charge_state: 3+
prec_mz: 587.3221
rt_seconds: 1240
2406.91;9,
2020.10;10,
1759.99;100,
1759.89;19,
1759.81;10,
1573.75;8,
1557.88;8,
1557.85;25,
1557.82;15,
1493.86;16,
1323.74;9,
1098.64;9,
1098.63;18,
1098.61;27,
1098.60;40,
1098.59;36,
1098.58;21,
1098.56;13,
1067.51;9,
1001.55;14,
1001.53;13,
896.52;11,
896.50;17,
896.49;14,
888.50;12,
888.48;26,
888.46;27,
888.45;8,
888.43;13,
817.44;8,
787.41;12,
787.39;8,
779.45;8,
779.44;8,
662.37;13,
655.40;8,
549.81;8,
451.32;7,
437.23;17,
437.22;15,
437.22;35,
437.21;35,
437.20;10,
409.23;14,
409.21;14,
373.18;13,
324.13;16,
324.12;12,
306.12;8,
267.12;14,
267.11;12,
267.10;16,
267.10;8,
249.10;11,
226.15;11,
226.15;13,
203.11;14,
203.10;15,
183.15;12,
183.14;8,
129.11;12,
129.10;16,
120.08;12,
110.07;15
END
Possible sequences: {"HEGLPKPLTLRWEPS": 0.99}
Modifications: none
Molecular formula: C81H126N22O22
Calculated monoisotopic mass: 1758.9417 Da
Precursor error: +1.6 ppm
Intensity explained: 28%
Bond coverage: 8 of 14
Protein match: HLA class I histocompatibility antigen, B alpha chain (HLA-B, P01889)
Protein's organism: Homo sapiens
Residues the ladder does not order: H1-E2, P5-K6, L10-E13, P14-S15
Peaks accounted for: 203.10 = y2 | 787.41 = y6 | 888.46 = y7 | 1001.53 = y8 | 1098.59 = y9 | 549.81 = y9 2+ | 1323.74 = y11 | 1493.86 = y13 | 267.11 = b2 | 324.13 = b3 | 437.22 = b4 | 662.37 = b6 | 1557.85 = b13 | 779.44 = b13 2+ | 249.10 = b2-H2O | 306.12 = b3-H2O | 110.07 = imm H

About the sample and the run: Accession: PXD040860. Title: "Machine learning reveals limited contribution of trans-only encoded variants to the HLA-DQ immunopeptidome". The specimen is from Homo sapiens. The sample: run type: fraction series; strain: IHW09031; material: HLA-homozygous B lymphoblastoid cells; medium: RPMI with 15% fetal bovine serum and sodium pyruvate; extract: HLA-DQ-bound peptides (SPVL3 antibody affinity eluate); fraction: RP-HPLC fraction 22. Take into account that no protease digestion was applied to these peptides. Mass spectrometer used: TripleTOF 5600.